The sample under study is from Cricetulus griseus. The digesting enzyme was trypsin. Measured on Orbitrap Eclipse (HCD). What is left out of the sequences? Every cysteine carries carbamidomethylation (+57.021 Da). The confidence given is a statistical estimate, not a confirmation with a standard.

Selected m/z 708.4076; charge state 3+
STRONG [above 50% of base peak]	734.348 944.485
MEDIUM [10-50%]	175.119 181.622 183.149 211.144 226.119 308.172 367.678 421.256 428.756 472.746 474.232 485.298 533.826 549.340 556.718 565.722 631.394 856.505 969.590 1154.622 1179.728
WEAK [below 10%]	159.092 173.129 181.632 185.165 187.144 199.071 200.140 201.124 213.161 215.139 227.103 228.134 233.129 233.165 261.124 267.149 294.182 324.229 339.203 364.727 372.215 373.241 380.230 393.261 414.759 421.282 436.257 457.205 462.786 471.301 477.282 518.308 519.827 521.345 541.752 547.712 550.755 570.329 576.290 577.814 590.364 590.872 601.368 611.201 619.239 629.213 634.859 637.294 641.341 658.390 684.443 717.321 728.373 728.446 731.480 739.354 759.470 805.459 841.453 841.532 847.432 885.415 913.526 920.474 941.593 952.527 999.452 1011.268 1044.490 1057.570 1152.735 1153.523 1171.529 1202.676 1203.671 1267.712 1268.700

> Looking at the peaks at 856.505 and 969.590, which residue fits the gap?
gap=113.085; residue=leucine or isoleucine (L/I); residue mass=113.084

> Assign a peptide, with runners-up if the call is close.
* AVHIPLPQLPLPLPYPSDR (prob. 99%)

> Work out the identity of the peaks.
175.119: y1+; 183.149: int IP-CO; 211.144: int IP; 226.119: int PQ; 233.129: int PY-CO; 261.124: int PY; 308.172: b3+; 324.229: int IPL; 339.203: int LPQ; 364.727: b7++; 367.678: y6++; 393.261: a4+; 421.256: b4+; 421.282: int IPLP; 428.756: b8++; 436.257: int PLPQ; 457.205: y4-NH3+; 472.746: y8++; 474.232: y4+; 485.298: b9++; 518.308: b5+; 533.826: b10++; 549.340: int PLPQL; 577.814: y10++; 590.364: b11++; 590.872: b11++ M+1; 631.394: b6+; 637.294: y5+; 717.321: y6-NH3+; 728.446: b7+; 734.348: y6+; 847.432: y7+; 856.505: b8+; 941.593: a9+; 944.485: y8+; 969.590: b9+; 1057.570: y9+; 1154.622: y10+; 1179.728: b11+; 1267.712: y11+

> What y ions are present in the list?
y1, y4, y5, y6, y7, y8, y9, y10 and y11.

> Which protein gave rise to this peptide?
FAST kinase domain-containing protein 2 (Fastkd2, G3HDK4), residues 541 to 559.